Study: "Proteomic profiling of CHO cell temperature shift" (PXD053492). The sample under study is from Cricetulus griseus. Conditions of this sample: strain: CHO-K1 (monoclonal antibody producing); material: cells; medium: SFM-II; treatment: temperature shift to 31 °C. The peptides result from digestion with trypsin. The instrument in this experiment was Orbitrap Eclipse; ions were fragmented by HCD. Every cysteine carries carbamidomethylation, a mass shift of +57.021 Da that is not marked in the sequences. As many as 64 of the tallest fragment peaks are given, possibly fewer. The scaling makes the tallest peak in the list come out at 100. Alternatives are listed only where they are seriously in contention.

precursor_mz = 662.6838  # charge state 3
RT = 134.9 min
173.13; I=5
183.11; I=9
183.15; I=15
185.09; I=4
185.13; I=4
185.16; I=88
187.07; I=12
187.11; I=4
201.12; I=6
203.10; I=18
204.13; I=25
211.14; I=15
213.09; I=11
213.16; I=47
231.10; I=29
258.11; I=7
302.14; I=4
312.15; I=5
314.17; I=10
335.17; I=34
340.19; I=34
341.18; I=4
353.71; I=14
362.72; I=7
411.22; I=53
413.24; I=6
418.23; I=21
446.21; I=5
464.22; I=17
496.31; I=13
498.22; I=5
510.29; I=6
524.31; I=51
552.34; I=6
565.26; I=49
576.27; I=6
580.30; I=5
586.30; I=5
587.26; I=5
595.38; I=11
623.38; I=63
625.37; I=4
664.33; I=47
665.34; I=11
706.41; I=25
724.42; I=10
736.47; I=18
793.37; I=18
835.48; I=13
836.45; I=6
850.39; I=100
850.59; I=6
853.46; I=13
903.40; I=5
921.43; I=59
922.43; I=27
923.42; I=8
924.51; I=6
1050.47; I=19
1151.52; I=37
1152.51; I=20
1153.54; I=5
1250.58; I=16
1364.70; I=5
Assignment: VLPLEALVTEAGEVTEMGK (0.99)
Mods: none
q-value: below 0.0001
Neutral mass: 1985.030 Da
Order not fixed by the main ion series: V1-L2, P3-E5, G18-K19
Explained peaks: [(204.13, "y2"), (335.17, "y3"), (464.22, "y4"), (565.26, "y5"), (664.33, "y6"), (793.37, "y7"), (850.39, "y8"), (921.43, "y9"), (1050.47, "y10"), (1151.52, "y11"), (576.27, "y11++"), (1250.58, "y12"), (213.16, "b2"), (552.34, "b5"), (623.38, "b6"), (736.47, "b7"), (187.11, "y2-NH3"), (446.21, "y4-H2O"), (185.16, "a2"), (595.38, "a6"), (173.13, "internal-VT-CO"), (183.11, "internal-VT-H2O"), (183.15, "internal-LP-CO"), (185.13, "internal-AL"), (187.07, "internal-GE"), (201.12, "internal-VT"), (203.10, "internal-TE-CO"), (211.14, "internal-LP"), (213.09, "internal-TE-H2O"), (231.10, "internal-TE"), (258.11, "internal-EAG"), (314.17, "internal-LEA"), (340.19, "internal-PLE"), (411.22, "internal-PLEA"), (413.24, "internal-EALV"), (524.31, "internal-PLEAL")]